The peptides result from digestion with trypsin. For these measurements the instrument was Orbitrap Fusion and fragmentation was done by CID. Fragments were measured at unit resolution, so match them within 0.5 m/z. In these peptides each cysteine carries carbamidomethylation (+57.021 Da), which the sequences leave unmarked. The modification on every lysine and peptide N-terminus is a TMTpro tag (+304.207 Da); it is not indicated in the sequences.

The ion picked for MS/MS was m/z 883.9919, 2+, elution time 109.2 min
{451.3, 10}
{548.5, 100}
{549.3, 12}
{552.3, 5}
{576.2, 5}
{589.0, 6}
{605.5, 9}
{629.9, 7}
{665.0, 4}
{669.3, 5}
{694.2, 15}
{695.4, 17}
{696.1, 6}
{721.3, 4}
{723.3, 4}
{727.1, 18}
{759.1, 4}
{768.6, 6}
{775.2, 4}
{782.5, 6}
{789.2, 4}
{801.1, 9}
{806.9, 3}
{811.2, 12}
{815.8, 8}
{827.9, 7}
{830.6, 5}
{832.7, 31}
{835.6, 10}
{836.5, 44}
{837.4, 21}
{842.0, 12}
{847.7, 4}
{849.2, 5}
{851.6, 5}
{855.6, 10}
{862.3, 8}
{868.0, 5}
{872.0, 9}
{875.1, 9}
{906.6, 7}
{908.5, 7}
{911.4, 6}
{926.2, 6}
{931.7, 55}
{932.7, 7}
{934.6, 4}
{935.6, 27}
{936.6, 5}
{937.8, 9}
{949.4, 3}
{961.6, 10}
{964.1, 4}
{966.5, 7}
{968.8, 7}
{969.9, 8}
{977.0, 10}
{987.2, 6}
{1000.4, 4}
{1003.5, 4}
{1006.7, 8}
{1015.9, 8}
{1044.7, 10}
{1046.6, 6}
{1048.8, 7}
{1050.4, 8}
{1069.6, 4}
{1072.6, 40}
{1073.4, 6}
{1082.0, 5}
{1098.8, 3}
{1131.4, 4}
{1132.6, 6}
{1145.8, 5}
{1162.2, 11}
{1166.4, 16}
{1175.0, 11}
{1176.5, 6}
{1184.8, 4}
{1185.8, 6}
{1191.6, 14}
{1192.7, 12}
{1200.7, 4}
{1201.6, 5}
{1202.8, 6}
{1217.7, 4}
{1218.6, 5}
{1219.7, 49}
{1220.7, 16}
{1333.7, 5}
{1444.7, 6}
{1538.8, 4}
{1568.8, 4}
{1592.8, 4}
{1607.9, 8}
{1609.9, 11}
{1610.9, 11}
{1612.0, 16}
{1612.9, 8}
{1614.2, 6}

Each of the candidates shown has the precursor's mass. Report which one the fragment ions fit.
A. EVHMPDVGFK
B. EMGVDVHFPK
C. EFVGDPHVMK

Answer: B
How many b and y ions match? 5 for A, 14 for B and 4 for C.

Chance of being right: 99%
Fragment ions: y1 = 451.3, y2 = 548.5, y3 = 695.4, y4 = 832.7, y5 = 931.7, y7 = 1145.8, y8 = 1202.8, y9 = 1333.7, b5 = 836.5, b6 = 935.6, b7 = 1072.6, b8 = 1219.7, y8-H2O = 1184.8, y8-NH3 = 1185.8, a7 = 1044.7, precursor-H2O^2 = 875.1, y2 isotope = 549.3, b5 isotope = 837.4, y5 isotope = 932.7, b6 isotope = 936.6, b8 isotope = 1220.7